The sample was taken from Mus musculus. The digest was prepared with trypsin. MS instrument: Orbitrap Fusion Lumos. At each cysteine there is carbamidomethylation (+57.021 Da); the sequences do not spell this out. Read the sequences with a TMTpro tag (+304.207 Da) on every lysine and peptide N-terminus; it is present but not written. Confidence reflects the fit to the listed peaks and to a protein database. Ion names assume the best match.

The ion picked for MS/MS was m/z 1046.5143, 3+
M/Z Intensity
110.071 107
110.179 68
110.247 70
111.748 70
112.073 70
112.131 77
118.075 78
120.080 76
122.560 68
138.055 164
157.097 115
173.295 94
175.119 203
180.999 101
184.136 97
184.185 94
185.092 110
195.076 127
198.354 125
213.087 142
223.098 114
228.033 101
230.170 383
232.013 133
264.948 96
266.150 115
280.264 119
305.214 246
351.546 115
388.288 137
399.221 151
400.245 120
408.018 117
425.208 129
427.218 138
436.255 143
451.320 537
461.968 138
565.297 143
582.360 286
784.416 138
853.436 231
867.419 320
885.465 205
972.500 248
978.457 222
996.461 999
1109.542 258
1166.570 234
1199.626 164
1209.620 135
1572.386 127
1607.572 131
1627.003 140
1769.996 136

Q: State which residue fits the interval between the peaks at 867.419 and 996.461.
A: The spacing of 129.042 matches glutamate (E), whose residue mass is 129.043.

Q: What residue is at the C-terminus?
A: Residue: lysine (K).

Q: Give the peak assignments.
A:
y1 451.320
y2 582.360
y4 784.416
y5 885.465
y6 972.500
y9 1199.626
b1 436.255
b2 565.297
b6 867.419
b7 996.461
b8 1109.542
b9 1166.570
b7-H2O 978.457
internal PS-CO 157.097
internal PS 185.092
internal PSLE 427.218
whole tag 305.214

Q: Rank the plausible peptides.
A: MEGGSTEIGAQM(+15.99)PSLEGGLSTSDMK
Assignment confidence: almost certain
Alternatives: n/a